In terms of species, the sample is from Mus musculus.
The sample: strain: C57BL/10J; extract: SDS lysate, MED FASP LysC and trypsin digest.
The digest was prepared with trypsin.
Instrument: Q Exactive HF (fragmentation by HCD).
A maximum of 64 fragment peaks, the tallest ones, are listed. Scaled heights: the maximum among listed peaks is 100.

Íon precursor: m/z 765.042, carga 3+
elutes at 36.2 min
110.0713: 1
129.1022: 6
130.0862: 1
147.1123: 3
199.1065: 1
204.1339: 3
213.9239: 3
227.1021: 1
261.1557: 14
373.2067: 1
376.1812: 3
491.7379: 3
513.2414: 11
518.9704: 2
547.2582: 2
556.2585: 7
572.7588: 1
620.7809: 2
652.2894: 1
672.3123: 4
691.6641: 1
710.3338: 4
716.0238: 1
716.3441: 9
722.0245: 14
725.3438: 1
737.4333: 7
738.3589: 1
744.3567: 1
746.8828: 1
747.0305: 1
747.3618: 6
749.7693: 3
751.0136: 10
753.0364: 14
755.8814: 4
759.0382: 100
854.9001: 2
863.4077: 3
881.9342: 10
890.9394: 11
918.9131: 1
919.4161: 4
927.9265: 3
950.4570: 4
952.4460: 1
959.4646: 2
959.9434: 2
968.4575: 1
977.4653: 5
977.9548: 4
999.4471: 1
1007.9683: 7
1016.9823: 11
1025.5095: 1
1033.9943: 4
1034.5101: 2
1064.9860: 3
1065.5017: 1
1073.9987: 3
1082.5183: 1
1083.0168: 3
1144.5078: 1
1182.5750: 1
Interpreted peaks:
110.0713,Imm-H
129.1022,y1-H2O
130.0862,y1-NH3
147.1123,y1
199.1065,a2
204.1339,y2
227.1021,b2
261.1557,y3
376.1812,y4
491.7379,y9++
513.2414,y5
547.2582,y10-H2O++
556.2585,y10++
620.7809,y11++
722.0245,y19+++
759.0382,parent-H2O+++
854.9001,y15-NH3++
863.4077,y15++
881.9342,b15-H2O++
890.9394,b15++
919.4161,y16-NH3++
927.9265,y16++
950.4570,b16-H2O++
959.4646,b16++
968.4575,y17-H2O++
977.4653,y17++
1007.9683,b17-H2O++
1016.9823,b17++
1033.9943,y18++
1064.9860,b19-H2O++
1073.9987,b19++
Possible sequences:
1) EPIVEVRTEEERTPN(+0.98)HDGGK	0.90
PTMs: deamidation on N15
Calculated mass: 2292.0982 Da
Intensity explained: 71%
Bond coverage: 13 of 19
Protein: Neural cell adhesion molecule 1 (Ncam1, P13595)
Species: Mus musculus
Observed mass: 2292.104 Da
Stretches of unproven order: V6-E9, R12-N15